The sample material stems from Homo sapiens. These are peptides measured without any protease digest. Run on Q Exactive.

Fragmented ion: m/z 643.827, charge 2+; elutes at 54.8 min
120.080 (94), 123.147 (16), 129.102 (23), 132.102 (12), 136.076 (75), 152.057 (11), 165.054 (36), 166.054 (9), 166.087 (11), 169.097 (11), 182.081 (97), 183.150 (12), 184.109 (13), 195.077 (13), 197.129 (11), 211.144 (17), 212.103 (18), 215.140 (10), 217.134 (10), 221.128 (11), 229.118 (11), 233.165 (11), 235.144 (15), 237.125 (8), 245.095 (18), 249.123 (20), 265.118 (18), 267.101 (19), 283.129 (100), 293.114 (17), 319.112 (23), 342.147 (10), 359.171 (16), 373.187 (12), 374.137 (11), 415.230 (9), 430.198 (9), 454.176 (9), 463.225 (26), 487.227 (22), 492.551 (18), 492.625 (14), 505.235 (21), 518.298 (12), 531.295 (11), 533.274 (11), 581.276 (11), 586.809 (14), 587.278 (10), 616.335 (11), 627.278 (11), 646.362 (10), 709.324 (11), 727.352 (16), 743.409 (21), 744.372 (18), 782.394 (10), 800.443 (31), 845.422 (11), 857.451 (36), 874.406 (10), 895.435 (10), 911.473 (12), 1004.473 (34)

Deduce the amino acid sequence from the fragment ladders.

Precursor m/z 643.827 at 2+ works out to 1285.639 Da neutral mass.

y fragments, read from the C-terminus, starting with one water and one proton (19.018):
y1 182.081: +163.063 = Y
y2 283.129: +101.048 = T
y3 430.198: +147.069 = F
From the last y ion to the whole peptide (MH+): 856.45 = a gap, not read here

With a proton (1.007) as the starting point, the b ladder from the N-terminus reads:
b2 212.103: +211.096 = a gap that may be N + P (this step gives no order)
b3 359.171: +147.068 = F
b4 487.227: +128.056 = Q
b6 744.372: +257.145 = a gap that may be E + K, or R + T (this step gives no order)
b7 857.451: +113.079 = L/I
Subtract the last b ion from the whole peptide (MH+, less water): 411.19 = a gap, not read here

Sequence with mass gaps: <gap 211.096>FQ<gap 257.145>LFTY. Leu and Ile weigh the same, so both are written L.

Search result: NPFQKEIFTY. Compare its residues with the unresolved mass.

NP weighs 211.096, for the gap of 211.096.
KE weighs 257.138, for the gap of 257.145.
Peptide mass: 1285.634 Da (calculated).

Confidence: high
Peak identities: y1 +Y = 182.081, y2 +T = 283.129, y3 +F = 430.198, y9 2+ = 586.809, b2 +NP = 212.103, b3 +F = 359.171, b4 +Q = 487.227, b6 +KE = 744.372, b7 +I = 857.451, y2-H2O = 265.118, b2-NH3 = 195.077, b3-NH3 = 342.147, a2 = 184.109, int(FT-CO) = 221.128, int(FT) = 249.123, int(PFQ) = 373.187, int(KEIF) = 518.298, int(FQKE) = 533.274, int(PFQKEI) = 743.409, imm(F) = 120.080, imm(Y) = 136.076